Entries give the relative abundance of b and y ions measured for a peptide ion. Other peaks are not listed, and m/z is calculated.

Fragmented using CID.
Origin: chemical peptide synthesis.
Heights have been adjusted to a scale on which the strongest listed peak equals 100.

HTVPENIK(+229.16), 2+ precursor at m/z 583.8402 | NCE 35
239.1139/22% b2
282.6425/2% b5^2
338.1823/12% b3
339.6639/3% b6^2
376.2757/8% y1
415.2527/8% y5^2
464.7869/11% y6^2
489.3598/3% y2
515.3107/1% y7^2
564.2776/2% b5
603.4027/5% y3
732.4453/2% y4
791.4046/2% b7
829.4981/100% y5
928.5665/19% y6
1029.6141/4% y7

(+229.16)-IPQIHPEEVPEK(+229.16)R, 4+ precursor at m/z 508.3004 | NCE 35
175.1190/2% y1
266.6920/29% y2^2
343.2543/4% b1
379.7397/1% y4^2
404.8977/14% y8^3
409.7579/16% b5^2
429.2740/18% y5^2
450.5840/8% y9^3
458.2843/1% b6^2
488.2787/3% y10^3
493.7953/11% y6^2
522.8056/2% b7^2
532.3768/1% y2
558.3165/4% y7^2
563.3158/7% y12^3
568.3656/8% b3
587.3269/13% b8^2
606.8429/100% y8^2
619.3609/4% b12^3
636.8611/10% b9^2
675.3724/6% y9^2
681.4497/23% b4
685.3875/2% b10^2
749.9088/16% b11^2
758.4722/1% y4
818.5086/5% b5

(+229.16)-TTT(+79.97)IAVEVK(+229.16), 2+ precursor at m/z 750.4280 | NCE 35
331.2179/6% b1
376.2757/38% y1
387.7498/1% y5^2
432.2656/9% b2
475.3441/40% y2
585.3226/2% y8^2
604.3867/38% y3
613.2796/6% b3
703.4551/53% y4
726.3636/7% b4
774.4922/68% y5
797.4008/24% b5
887.5764/100% y6
896.4692/19% b6
1025.5117/18% b7
1068.5903/2% y7
1124.5802/16% b8
1169.6381/3% y8

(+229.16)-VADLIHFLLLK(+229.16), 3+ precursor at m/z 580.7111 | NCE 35
376.2757/27% y1
431.8018/3% y5^2
439.7685/100% b6^2
489.3598/48% y2
500.3313/18% y6^2
513.3027/95% b7^2
515.3027/14% b3
556.8733/3% y7^2
569.8447/67% b8^2
602.4438/58% y3
613.4153/11% y8^2
626.3868/50% b9^2
628.3867/8% b4
682.9288/21% b10^2
706.4474/1% y10^2
715.5280/40% y4
741.4708/41% b5
862.5963/23% y5
878.5297/5% b6
999.6553/1% y6

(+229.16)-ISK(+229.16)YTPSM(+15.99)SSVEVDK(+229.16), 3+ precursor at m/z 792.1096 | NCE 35
343.2543/12% b1
376.2757/65% y1
394.2757/12% b3^2
475.8074/12% b4^2
491.3027/35% y2
526.3312/82% b5^2
570.2944/12% y8^2
590.3711/47% y3
618.3737/18% b7^2
662.3368/18% y10^2
691.8914/24% b8^2
712.8607/6% y11^2
719.4137/65% y4
735.4073/24% b9^2
778.9233/29% b10^2
818.4821/18% y5
828.4576/47% b11^2
892.9789/41% b12^2
905.5141/18% y6
942.5131/29% b13^2
950.6075/12% b4
992.5461/18% y7
1000.0266/100% b14^2
1016.5373/24% y14^2
1051.6552/24% b5
1323.6664/24% y10